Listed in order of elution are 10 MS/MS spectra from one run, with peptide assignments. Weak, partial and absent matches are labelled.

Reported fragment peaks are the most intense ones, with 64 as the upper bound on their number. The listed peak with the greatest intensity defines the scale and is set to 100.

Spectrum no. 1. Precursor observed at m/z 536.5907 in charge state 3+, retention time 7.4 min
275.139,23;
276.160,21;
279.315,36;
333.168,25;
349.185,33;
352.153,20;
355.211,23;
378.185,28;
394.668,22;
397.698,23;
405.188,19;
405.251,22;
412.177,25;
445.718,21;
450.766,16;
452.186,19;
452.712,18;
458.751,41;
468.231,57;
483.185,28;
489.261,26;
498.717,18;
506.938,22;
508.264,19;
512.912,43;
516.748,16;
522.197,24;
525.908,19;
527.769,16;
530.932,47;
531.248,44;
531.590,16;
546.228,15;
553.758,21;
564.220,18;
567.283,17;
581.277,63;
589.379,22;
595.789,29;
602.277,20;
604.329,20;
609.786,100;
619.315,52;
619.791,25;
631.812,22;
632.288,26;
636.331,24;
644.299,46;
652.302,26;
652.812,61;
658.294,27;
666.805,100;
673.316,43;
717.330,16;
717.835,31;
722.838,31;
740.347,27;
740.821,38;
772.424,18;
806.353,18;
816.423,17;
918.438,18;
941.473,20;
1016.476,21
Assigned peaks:
mz,ion
276.160,y2
673.316,y6
468.231,b7^2
516.748,b8^2
581.277,b9^2
609.786,b10^2
666.805,b11^2
527.769,y9-NH3^2
918.438,b7-NH3
658.294,b11-NH3^2
Ranking:
#1 C[+57.0215]RGYREIPEGNEK | probable, 90%
Matched intensity: 25% | Bonds covered: 5 of 12

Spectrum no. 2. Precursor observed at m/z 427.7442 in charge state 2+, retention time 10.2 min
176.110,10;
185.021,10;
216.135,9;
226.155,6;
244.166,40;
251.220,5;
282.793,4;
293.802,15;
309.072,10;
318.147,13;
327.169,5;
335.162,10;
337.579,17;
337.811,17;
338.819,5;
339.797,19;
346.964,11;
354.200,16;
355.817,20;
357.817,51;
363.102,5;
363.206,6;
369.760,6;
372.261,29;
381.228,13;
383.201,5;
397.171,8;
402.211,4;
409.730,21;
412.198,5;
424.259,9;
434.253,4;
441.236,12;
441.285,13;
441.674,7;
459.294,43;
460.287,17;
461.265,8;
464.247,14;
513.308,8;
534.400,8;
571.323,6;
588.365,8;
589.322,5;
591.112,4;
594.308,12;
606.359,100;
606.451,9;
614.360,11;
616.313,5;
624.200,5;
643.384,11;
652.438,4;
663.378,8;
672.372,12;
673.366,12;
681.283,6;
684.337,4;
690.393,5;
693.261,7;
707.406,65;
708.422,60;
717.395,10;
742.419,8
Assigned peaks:
mz,ion
244.166,y2
372.261,y3
459.294,y4
606.359,y5
707.406,y6
226.155,y2-H2O
441.285,y4-H2O
690.393,y6-NH3
464.247,internal TFSK
Ranking:
#1 FTFSKPK | secure, 99%
Matched intensity: 34% | Bonds covered: 5 of 6

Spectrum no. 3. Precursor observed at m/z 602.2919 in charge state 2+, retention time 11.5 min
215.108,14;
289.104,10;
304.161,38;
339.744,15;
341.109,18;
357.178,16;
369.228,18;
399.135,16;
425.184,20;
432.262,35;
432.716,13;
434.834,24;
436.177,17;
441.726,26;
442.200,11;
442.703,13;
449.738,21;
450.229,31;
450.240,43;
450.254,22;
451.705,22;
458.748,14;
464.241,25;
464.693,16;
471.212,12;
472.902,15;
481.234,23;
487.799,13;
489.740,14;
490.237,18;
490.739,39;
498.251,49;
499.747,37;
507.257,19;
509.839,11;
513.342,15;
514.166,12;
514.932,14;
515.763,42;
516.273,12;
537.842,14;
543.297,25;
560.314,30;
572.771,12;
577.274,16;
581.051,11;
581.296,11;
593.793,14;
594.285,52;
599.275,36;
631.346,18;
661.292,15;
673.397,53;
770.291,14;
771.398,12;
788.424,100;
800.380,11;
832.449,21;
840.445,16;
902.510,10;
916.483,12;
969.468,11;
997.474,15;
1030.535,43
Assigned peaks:
mz,ion
304.161,y2
560.314,y4
673.397,y5
788.424,y6
916.483,y7
458.748,y7^2
1030.535,y8
515.763,y8^2
771.398,y6-NH3
449.738,y7-H2O^2
450.229,y7-NH3^2
507.257,y8-NH3^2
399.135,b3-NH3
514.166,b4-NH3
442.200,b7-NH3^2
357.178,internal QDL
Ranking:
#1 [+42.0106]-MNQDLQKER | secure, 99%
Matched intensity: 33% | Bonds covered: 6 of 8

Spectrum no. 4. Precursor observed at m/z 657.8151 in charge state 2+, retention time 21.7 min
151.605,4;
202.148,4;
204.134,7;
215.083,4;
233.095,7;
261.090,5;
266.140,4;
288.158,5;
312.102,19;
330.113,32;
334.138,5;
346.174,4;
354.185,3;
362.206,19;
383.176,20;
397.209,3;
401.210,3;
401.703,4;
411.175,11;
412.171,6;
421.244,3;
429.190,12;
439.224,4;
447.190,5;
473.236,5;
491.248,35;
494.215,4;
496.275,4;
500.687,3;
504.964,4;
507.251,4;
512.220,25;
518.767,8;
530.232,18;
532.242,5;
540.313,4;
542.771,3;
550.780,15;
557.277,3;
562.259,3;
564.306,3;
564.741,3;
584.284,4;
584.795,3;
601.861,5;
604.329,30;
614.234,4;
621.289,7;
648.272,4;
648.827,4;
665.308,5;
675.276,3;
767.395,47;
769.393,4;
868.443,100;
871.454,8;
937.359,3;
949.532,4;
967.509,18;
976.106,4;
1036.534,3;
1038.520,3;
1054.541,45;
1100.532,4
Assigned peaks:
mz,ion
204.134,y2
362.206,y4
491.248,y5
604.329,y6
767.395,y7
868.443,y8
967.509,y9
1054.541,y10
261.090,b2
447.190,b4
473.236,y5-H2O
1036.534,y10-H2O
518.767,y10-H2O^2
584.284,y11-H2O^2
330.113,b3-H2O
530.232,b5-H2O
233.095,a2
288.158,internal SVT
Ranking:
#1 EMSVTYIEASGK | secure, 99%
Matched intensity: 60% | Bonds covered: 8 of 11

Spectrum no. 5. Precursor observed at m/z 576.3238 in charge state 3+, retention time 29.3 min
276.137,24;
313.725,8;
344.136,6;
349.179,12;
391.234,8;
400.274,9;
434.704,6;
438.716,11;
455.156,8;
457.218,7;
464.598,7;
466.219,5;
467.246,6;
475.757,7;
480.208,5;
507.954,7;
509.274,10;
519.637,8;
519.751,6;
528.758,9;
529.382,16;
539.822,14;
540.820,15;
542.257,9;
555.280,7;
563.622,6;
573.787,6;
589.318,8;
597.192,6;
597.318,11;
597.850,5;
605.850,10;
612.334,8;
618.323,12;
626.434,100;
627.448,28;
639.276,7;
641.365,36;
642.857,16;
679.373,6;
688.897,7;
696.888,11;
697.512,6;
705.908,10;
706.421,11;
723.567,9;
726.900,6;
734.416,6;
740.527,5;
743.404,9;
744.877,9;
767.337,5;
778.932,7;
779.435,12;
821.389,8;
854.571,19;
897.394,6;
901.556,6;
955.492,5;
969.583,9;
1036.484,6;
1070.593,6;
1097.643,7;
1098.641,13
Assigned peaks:
mz,ion
529.382,y4
626.434,y5
313.725,y5^2
605.850,y10^2
641.365,y11^2
778.932,y13^2
539.822,y9-H2O^2
696.888,y12-NH3^2
779.435,y13^2 13C
Ranking:
#1 AVFQANQDNLPILKR | probable, 90%
Matched intensity: 31% | Bonds covered: 5 of 14 | Source protein: Sodium/potassium-transporting ATPase subunit alpha-1 (ATP1A1, P04074) | Position in protein: 429-443

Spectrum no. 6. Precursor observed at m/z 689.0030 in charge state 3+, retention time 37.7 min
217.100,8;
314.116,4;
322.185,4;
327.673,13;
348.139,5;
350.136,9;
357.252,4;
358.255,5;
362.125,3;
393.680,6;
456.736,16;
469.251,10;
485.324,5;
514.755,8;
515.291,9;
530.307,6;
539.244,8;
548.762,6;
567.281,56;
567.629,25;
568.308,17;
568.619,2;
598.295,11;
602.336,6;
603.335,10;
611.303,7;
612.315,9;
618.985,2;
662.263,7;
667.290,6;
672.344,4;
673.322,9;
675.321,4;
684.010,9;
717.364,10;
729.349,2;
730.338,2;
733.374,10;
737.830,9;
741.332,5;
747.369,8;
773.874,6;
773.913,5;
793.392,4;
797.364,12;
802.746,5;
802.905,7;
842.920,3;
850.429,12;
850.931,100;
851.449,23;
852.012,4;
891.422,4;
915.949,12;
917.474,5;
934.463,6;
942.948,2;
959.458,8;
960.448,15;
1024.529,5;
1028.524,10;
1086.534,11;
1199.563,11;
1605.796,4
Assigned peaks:
mz,ion
357.252,y3
602.336,y5
717.364,y6
1028.524,y9
514.755,y9^2
850.429,y16^2
915.949,y17^2
959.458,y18^2
667.290,b6
598.295,y11-H2O^2
793.392,y15-NH3^2
217.100,b2-H2O
348.139,b3-H2O
Ranking:
#1 FSMPGFKGQGPDVDMNLPK | probable, 90%
Matched intensity: 16% | Bonds covered: 8 of 18

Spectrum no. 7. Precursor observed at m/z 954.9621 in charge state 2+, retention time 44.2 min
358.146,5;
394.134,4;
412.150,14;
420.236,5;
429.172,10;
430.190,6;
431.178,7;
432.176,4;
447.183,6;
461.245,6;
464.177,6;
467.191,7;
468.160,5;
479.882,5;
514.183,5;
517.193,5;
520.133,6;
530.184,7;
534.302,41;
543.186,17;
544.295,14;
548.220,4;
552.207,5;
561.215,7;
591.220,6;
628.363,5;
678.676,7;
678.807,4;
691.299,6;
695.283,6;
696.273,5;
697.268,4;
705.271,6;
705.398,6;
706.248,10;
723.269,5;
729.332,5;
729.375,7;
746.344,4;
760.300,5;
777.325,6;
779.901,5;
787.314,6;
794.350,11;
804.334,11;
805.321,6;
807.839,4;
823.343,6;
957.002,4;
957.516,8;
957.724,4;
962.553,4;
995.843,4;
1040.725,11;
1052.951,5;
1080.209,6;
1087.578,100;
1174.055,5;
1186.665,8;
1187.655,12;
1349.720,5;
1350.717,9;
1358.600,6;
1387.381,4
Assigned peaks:
mz,ion
534.302,y4
1087.578,y9
544.295,y9^2
1186.665,y10
1349.720,y11
429.172,b5
723.269,b7
412.150,b5-NH3
543.186,b6-NH3
705.271,b7-H2O
706.248,b7-NH3
804.334,b8-H2O
805.321,b8-NH3
1358.600,b13-NH3
695.283,a7
Ranking:
#1 NGEGAMYVPDDLLPVYR | probable, 90%
Matched intensity: 47% | Bonds covered: 5 of 16

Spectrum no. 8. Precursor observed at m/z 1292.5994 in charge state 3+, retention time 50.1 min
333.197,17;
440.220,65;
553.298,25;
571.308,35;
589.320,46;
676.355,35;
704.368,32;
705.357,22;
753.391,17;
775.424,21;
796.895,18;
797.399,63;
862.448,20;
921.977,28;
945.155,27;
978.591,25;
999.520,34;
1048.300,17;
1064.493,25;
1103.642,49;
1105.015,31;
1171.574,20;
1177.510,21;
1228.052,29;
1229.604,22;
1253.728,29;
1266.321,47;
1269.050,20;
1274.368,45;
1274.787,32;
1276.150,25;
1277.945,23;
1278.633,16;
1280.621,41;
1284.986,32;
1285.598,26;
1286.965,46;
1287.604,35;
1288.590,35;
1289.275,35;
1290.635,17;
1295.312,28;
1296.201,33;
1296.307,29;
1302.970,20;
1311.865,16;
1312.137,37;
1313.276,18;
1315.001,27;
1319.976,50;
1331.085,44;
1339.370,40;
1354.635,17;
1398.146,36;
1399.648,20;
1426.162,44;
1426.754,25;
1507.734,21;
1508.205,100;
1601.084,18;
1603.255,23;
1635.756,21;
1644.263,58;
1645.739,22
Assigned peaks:
mz,ion
333.197,y2
753.391,y12^2
796.895,y13^2
1171.574,y21^2
1426.162,y26^2
1644.263,y29^2
589.320,b6
676.355,b7
862.448,b8
1635.756,y29-NH3^2
571.308,b6-H2O
1064.493,b10-H2O
Ranking:
#1 SSSLTLSWYGSSYDGGSAVQSYSVEIWDSVDKTWK | uncertain, 60%

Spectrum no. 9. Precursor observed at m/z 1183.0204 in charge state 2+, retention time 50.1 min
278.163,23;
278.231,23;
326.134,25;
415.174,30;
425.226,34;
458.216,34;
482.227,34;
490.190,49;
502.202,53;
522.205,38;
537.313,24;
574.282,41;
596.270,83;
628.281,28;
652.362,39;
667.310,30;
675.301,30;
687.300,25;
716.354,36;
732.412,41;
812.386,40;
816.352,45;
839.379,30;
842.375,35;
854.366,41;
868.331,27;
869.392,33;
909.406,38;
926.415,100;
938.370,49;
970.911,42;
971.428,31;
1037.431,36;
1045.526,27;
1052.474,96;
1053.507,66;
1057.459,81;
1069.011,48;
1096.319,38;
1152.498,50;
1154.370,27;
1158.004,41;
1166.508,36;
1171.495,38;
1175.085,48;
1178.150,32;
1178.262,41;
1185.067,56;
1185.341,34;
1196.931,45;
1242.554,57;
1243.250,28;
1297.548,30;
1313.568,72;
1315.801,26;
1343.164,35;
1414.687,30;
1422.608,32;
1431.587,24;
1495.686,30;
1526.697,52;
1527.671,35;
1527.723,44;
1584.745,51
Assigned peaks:
mz,ion
482.227,y5
596.270,y6
839.379,y8
1052.474,y10
926.415,b7
1057.459,b8
1171.495,b9
1313.568,b11
1526.697,b13
1422.608,y14-NH3
415.174,internal GWNG
Ranking:
#1 IYINFC[+57.0215]DMNAANVGWNGSTFA | probable, 90%
Matched intensity: 25% | Bonds covered: 7 of 20 | Source protein: Macrophage migration inhibitory factor (MIF, Q1ZZU7) | Position in protein: 95-115

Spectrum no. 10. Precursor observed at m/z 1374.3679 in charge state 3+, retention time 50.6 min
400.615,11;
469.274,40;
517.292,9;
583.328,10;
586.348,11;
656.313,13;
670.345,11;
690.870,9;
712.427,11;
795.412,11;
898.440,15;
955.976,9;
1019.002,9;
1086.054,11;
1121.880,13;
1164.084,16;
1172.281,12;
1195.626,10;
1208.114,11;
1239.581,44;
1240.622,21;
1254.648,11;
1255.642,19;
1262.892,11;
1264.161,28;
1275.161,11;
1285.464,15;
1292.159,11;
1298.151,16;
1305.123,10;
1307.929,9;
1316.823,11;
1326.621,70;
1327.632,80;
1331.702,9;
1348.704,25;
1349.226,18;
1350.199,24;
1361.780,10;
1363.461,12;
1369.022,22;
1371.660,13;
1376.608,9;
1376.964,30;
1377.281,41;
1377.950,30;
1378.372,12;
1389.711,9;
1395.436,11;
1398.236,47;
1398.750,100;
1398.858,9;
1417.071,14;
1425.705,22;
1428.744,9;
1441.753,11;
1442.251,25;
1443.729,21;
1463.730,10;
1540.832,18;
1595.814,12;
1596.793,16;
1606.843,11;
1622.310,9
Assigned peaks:
mz,ion
469.274,y4
583.328,y5
670.345,y6
1239.581,y11
1326.621,y12
1425.705,y13
1595.814,y15
898.440,y17^2
1463.730,y27^2
1195.626,b11
1292.159,b24^2
1348.704,b25^2
1398.236,b26^2
1441.753,b27^2
690.870,b13-NH3^2
1254.648,b23-H2O^2
1389.711,b26-NH3^2
1327.632,y12 13C
1398.750,b26^2 13C
1442.251,b27^2 13C
Ranking:
#1 ALNEFHLGTVLTTDNPDLFINSIGLVSPVEEDSNPQPK | probable, 90%
Matched intensity: 47% | Bonds covered: 10 of 37

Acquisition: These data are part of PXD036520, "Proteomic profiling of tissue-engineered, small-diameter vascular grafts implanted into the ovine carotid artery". Sample from Ovis aries. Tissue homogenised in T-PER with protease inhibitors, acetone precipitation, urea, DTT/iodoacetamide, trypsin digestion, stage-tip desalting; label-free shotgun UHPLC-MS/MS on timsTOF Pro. Protein digestion was performed with trypsin. Data acquired on timsTOF Pro.